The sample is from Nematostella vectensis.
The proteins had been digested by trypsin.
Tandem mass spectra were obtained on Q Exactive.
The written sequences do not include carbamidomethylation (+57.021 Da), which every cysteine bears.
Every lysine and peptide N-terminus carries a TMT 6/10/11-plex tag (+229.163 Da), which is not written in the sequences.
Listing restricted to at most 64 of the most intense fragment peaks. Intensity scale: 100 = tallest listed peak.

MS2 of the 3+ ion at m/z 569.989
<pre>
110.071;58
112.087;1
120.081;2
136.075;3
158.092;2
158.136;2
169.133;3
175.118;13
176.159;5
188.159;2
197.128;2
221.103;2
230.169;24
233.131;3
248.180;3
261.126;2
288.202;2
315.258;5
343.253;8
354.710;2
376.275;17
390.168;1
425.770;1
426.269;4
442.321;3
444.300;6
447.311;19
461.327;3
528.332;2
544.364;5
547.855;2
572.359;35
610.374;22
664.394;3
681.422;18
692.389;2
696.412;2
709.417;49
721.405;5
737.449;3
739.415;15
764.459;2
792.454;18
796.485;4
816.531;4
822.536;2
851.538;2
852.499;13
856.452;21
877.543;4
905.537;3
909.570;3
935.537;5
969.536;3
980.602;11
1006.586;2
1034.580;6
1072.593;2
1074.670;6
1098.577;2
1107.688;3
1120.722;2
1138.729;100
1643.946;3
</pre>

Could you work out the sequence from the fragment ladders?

The neutral mass of the precursor (m/z 569.989, 3+) is 1706.945 Da.

y series (read from the C-terminus; start 19.018, water plus a proton):
y1 376.275: +357.257 = K(+229.16)
y2 447.311: +71.036 = A
y3 610.374: +163.063 = Y
y4 739.415: +129.041 = E
y5 852.499: +113.084 = L/I
From: last y ion; to: whole peptide (MH+); difference: 855.45 = residues not identified by this step

b ladder (N-terminus first), start = proton (1.007):
b1 343.253: +342.246 = L/I with the terminal +229.16
b2 444.300: +101.047 = T
b3 572.359: +128.059 = Q
b4 709.417: +137.058 = H
b5 856.452: +147.035 = M(+15.99)
b6 969.536: +113.084 = L/I
b7 1098.577: +129.041 = E
Step from the last b ion to MH+ less water: 591.36 = residues not identified by this step

The match is the peptide ITQHM[+15.9949]LEYAK. Its calculated mass is 1706.943 Da. These steps cannot tell L from I.

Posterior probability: 99%
Annotated peaks: 110.071: immonium H; 136.075: immonium Y; 230.169: cleaved tag; 233.131: internal M[+15.9949]L-CO; 261.126: internal M[+15.9949]L; 315.258: a1; 343.253: b1; 376.275: y1; 390.168: internal M[+15.9949]LE; 444.300: b2; 447.311: y2; 544.364: a3; 572.359: b3; 610.374: y3; 681.422: a4; 692.389: b4-NH3; 709.417: b4; 721.405: y4-H2O; 739.415: y4; 792.454: b5-CH4SO; 852.499: y5; 856.452: b5; 905.537: b6-CH4SO; 935.537: y6-CH4SO; 969.536: b6; 1034.580: b7-CH4SO; 1072.593: y7-CH4SO; 1098.577: b7